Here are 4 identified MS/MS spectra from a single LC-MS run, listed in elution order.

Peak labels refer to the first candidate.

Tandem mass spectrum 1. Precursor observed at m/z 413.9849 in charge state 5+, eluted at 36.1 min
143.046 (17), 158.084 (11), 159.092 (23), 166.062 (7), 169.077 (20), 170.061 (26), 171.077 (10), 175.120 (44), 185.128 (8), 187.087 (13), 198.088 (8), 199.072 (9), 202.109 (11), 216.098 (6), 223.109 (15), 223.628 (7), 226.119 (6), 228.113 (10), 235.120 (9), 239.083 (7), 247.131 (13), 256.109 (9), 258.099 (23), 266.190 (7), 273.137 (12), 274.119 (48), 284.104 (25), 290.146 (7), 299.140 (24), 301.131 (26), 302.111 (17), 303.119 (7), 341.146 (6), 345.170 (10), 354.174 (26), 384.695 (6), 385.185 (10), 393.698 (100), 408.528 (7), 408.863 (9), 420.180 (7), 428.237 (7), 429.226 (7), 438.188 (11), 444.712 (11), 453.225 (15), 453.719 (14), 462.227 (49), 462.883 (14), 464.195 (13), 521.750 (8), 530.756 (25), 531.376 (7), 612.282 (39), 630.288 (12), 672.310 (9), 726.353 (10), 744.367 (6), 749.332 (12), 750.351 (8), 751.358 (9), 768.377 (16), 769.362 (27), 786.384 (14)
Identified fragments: 175.12 = y(1)+ | 290.15 = y(2)+ | 223.63 = y(3)++ | 345.17 = y(5)++ | 786.38 = y(6)+ | 393.70 = y(6)++ | 462.23 = y(7)++ | 530.76 = y(8)++ | 354.17 = y(8)+++ | 612.28 = y(9)++ | 408.53 = y(9)+++ | 462.88 = y(10)+++ | 302.11 = b(2)+ | 428.24 = y(3)-H2O+ | 429.23 = y(3)-NH3+ | 672.31 = y(5)-NH3+ | 768.38 = y(6)-H2O+ | 769.36 = y(6)-NH3+ | 384.70 = y(6)-H2O++ | 385.19 = y(6)-NH3++ | 453.23 = y(7)-H2O++ | 453.72 = y(7)-NH3++ | 521.75 = y(8)-H2O++ | 284.10 = b(2)-H2O+ | 274.12 = a(2)+ | 198.09 = int(QS-H2O) | 216.10 = int(QS) | 226.12 = int(PQ) | 235.12 = int(HP) | 273.14 = int(YH-CO) | 301.13 = int(YH) | 341.15 = int(PQD) | 438.19 = int(YHH) | 464.20 = int(YYH) | 159.09 = imm(W) | 408.86 = y(9)+++ 13C
Matches: {"DWQSYYYHHPQDRDR": "99%"}
Protein: Heterogeneous nuclear ribonucleoprotein U-like protein 2 (HNRNPUL2, Q1KMD3); Location: 721-735

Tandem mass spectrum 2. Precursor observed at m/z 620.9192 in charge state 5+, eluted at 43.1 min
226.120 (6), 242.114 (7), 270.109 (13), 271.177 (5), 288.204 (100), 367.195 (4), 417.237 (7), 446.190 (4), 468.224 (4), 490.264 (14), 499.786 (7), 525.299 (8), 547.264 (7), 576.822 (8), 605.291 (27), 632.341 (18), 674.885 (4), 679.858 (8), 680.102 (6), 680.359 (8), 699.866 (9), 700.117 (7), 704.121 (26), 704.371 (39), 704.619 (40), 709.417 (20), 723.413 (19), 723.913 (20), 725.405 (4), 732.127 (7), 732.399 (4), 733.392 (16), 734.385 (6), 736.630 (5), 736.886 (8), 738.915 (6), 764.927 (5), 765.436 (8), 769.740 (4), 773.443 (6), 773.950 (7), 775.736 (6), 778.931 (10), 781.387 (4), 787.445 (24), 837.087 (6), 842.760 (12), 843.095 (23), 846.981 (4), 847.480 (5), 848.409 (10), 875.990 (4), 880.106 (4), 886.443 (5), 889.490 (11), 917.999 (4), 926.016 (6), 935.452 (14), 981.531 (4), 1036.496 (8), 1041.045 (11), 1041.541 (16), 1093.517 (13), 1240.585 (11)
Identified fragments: 288.20 = y(2)+ | 490.26 = y(4)+ | 605.29 = y(5)+ | 733.39 = y(6)+ | 367.20 = y(6)++ | 848.41 = y(7)+ | 935.45 = y(8)+ | 468.22 = y(8)++ | 1036.50 = y(9)+ | 1093.52 = y(10)+ | 547.26 = y(10)++ | 1240.59 = y(11)+ | 271.18 = y(2)-NH3+ | 270.11 = b(3)-H2O+ | 446.19 = int(SDKD)
Matches: {"GTEPGPIRPSHRPGPPVQFGTSDKDSDLR": "90%"}
Protein: Protein PRRC2A (PRRC2A, P48634); Location: 1744-1772

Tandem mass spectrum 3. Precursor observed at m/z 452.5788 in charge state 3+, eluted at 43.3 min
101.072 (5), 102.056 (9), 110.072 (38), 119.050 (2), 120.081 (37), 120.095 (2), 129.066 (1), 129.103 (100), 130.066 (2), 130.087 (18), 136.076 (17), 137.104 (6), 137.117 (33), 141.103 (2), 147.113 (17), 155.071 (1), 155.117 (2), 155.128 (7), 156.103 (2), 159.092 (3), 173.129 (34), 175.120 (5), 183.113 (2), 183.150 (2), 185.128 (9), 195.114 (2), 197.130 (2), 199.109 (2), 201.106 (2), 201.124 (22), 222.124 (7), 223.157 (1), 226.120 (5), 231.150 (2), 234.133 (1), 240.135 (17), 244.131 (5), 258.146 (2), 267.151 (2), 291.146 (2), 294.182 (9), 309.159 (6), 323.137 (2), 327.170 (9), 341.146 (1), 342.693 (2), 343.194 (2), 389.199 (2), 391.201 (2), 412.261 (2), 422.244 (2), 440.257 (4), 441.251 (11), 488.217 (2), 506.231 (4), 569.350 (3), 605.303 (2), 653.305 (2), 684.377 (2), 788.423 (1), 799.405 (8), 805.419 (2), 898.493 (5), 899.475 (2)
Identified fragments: 147.11 = y(1)+ | 294.18 = y(2)+ | 441.25 = y(3)+ | 569.35 = y(4)+ | 684.38 = y(5)+ | 342.69 = y(5)++ | 799.41 = y(6)+ | 258.15 = b(2)+ | 129.10 = y(1)-H2O+ | 130.09 = y(1)-NH3+ | 391.20 = y(6)-H2O++ | 240.14 = b(2)-H2O+ | 327.17 = b(3)-H2O+ | 440.26 = b(4)-H2O+ | 102.06 = a(1)+ | 506.23 = int(DDKF) | 120.08 = imm(F)
Matches: {"EKSIVDDKFFK": "99%"}
Protein: U3 small nucleolar ribonucleoprotein protein MPP10 (MPHOSPH10, O00566); Location: 196-206

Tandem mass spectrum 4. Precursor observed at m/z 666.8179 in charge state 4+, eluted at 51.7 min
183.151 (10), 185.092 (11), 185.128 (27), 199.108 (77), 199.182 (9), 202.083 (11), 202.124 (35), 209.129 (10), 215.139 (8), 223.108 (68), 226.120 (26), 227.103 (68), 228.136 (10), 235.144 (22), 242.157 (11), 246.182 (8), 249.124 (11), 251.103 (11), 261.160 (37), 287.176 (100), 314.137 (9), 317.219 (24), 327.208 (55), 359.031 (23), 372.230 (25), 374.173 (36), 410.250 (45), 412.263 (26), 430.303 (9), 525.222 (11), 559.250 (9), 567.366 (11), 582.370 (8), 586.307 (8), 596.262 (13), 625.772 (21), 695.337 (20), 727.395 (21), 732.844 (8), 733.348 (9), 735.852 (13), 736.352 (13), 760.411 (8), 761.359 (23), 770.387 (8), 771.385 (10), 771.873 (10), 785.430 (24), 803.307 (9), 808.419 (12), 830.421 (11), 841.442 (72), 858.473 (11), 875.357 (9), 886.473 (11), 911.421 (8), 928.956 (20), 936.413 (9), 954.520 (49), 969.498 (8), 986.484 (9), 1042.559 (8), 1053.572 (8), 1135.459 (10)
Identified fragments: 246.18 = y(2)+ | 317.22 = y(3)+ | 430.30 = y(4)+ | 567.37 = y(5)+ | 727.40 = y(6)+ | 841.44 = y(7)+ | 954.52 = y(8)+ | 251.10 = b(2)+ | 223.11 = a(2)+ | 314.14 = int(SPE) | 374.17 = int(PEF) | 525.22 = int(LNC(cam)H) | 559.25 = int(PEFAN)
Matches: {"YSPEFANSNDKDDQVLNC(cam)HLAVK": "90%"}
Protein: Dehydrodolichyl diphosphate synthase complex subunit NUS1 (NUS1, Q96E22); Location: 167-189

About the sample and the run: Sample organism: Homo sapiens. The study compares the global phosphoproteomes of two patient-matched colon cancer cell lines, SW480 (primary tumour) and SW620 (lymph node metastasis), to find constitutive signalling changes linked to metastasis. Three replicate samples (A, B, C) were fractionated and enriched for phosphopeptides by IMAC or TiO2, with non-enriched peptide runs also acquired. The sample: material: cultured colon cancer cells; method: Q Exactive LC-MS/MS. The proteins underwent trypsin digestion. Fragmentation by HCD.